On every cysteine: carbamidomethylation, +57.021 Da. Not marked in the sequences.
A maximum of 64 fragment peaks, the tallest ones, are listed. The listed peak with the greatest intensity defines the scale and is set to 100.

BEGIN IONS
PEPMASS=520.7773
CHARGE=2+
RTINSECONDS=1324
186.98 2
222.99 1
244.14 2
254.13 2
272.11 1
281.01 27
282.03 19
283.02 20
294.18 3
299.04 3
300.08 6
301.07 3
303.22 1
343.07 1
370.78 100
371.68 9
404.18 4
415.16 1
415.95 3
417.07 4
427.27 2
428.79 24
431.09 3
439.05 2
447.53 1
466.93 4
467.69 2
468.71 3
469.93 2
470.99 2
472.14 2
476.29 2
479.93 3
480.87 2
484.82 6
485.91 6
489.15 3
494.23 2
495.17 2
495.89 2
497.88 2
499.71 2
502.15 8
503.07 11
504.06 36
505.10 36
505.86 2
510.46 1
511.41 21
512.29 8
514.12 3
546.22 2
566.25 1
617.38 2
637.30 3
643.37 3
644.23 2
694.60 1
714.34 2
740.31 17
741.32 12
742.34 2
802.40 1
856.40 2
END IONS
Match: LAPAAAAAGDGR
Assignment confidence: good, 95%
Other contenders: none close
Modified residues: none
Molecular formula: C43H73N15O15
Monoisotopic mass: 1039.5411 Da
Precursor error: -1.0 ppm
Measured neutral mass: 1039.540 Da
Peaks accounted for: y10(2+) = 428.79; y4 = 404.18; b8 = 637.30; y6 = 546.22; y10 = 856.40

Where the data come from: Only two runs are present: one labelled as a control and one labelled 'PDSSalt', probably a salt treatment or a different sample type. Digestion protease: trypsin. The fragmentation method was CID. Fragment tolerance: 0.5 m/z.